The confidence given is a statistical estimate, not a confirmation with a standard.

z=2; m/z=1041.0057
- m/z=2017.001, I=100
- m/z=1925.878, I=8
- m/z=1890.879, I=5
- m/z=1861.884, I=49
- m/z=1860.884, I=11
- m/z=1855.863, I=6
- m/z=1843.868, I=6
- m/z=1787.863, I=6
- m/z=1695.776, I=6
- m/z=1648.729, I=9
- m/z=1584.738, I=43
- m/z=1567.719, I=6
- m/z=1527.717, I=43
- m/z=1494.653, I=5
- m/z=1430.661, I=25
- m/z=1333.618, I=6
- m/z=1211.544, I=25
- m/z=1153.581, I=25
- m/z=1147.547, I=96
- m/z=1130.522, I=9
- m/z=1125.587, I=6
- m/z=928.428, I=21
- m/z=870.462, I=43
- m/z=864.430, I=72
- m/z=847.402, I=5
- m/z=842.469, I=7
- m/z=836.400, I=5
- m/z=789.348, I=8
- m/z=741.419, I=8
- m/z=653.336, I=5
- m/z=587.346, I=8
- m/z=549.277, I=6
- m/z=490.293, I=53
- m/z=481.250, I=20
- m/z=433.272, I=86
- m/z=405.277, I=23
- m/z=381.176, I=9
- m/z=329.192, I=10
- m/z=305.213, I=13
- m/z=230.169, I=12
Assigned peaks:
329.192	y3 +GPR
928.428	y10
1211.544	y13 +PGE
1494.653	y16 +PGE
1648.729	y18 +GP
433.272	b1 +[+304.2071]-Q
490.293	b2 +G
587.346	b3 +P
741.419	b5 +PG
870.462	b6 +E
1153.581	b9 +PGE
405.277	a1
842.469	a6
1125.587	a9
381.176	PPGE internal
305.213	whole tag
Best candidate: [+304.2071]-QGPPGEPGEP[+15.9949]GGSGPMGPR 0.60 or [+304.2071]-QGPPGEPGEPGGSGPM[+15.9949]GPR 0.25
The fragments leave the site open.

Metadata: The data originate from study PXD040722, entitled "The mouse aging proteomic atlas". Species: Mus musculus. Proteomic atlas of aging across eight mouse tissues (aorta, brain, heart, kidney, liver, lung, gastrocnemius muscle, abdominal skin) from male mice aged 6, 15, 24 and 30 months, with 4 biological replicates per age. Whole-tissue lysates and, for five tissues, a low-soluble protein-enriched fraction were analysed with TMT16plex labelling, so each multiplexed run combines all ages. Sample conditions: strain: C57BL/6J; genotype: wild type; mixed in run: ages 6, 15, 24 and 30 months. Cleavage enzyme: trypsin. The data come from Orbitrap Fusion Lumos.